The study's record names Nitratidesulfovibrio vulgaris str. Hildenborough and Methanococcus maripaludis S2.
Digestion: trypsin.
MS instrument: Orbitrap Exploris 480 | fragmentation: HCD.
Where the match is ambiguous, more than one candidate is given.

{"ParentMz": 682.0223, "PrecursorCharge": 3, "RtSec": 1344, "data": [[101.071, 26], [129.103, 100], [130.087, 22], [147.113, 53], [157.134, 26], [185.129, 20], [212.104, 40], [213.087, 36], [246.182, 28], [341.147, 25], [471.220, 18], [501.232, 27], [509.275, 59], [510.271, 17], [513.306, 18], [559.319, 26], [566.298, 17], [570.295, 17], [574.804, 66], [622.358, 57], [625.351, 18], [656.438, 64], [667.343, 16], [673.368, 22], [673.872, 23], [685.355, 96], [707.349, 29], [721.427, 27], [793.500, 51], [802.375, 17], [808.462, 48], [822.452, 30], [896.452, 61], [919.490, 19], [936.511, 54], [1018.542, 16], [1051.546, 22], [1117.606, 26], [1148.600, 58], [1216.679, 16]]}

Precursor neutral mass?
2043.045 Da, calculated as (m/z − 1.00728) × 3.

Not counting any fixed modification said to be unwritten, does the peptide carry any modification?
No, none to report.

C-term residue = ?
Lysine (K).

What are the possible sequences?
ALKEAGDPNPDQSVISFQK
Confidence: very strong, 99%

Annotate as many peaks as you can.
- 101.071: Q immonium
- 129.103: y1-H2O
- 130.087: y1-NH3
- 147.113: y1
- 157.134: a2
- 185.129: b2
- 212.104: int. PN
- 213.087: int. DP
- 341.147: int. PDQ
- 509.275: y4
- 513.306: b5
- 574.804: y10++
- 622.358: y5
- 667.343: b7-H2O
- 685.355: b7
- 721.427: y6
- 808.462: y7
- 896.452: b9
- 919.490: y8-NH3
- 936.511: y8
- 1051.546: y9
- 1148.600: y10

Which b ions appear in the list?
b2, b5, b7 and b9.

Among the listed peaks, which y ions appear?
y1, y4, y5, y6, y7, y8, y9 and y10.

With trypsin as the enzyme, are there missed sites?
The peptide has 1, after K3.

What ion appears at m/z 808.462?
The peak at m/z 808.462 comes from y7, that is, the last 7 residues (SVISFQK), charge 1+.